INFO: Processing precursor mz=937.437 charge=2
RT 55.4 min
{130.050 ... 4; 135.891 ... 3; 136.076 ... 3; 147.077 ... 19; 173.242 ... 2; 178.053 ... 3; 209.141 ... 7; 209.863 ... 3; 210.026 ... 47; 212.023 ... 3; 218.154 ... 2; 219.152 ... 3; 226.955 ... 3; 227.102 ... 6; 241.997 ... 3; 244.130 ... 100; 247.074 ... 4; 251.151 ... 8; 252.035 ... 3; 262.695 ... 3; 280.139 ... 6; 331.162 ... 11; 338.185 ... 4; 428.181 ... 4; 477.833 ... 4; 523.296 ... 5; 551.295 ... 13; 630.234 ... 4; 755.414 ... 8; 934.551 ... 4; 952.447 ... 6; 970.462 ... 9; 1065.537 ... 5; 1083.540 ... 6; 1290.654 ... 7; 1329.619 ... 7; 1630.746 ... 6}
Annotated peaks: 130.050 = y(1)-NH3; 147.077 = y(1); 227.102 = y(2)-NH3; 244.130 = y(2); 247.074 = internal DM; 251.151 = b(2); 331.162 = y(3); 338.185 = b(3); 428.181 = y(4)-H2O; 551.295 = b(5); 952.447 = b(10)-H2O; 970.462 = b(10); 1065.537 = b(11)-H2O; 1083.540 = b(11); 1329.619 = b(13); 1630.746 = b(16)
Best hit: HLSNVSSTGSIDMVDSPQ (99%)
Molecular formula: C76H124N22O31S; Matched intensity: 63%; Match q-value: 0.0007; Protein match: Microtubule-associated protein tau (MAPT, P10636); Location: 724-741; Organism: Homo sapiens; Precursor neutral mass: 1872.859 Da; Peptide ends: one end was not made by the enzyme

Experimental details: Sample: Homo sapiens. Sample details: material: postmortem brain; clinical group: dementia with Lewy bodies; treatment: pull-down with T18 anti-misfolded tau antibody. Protease for the digest: trypsin. These are HCD spectra acquired on Q Exactive.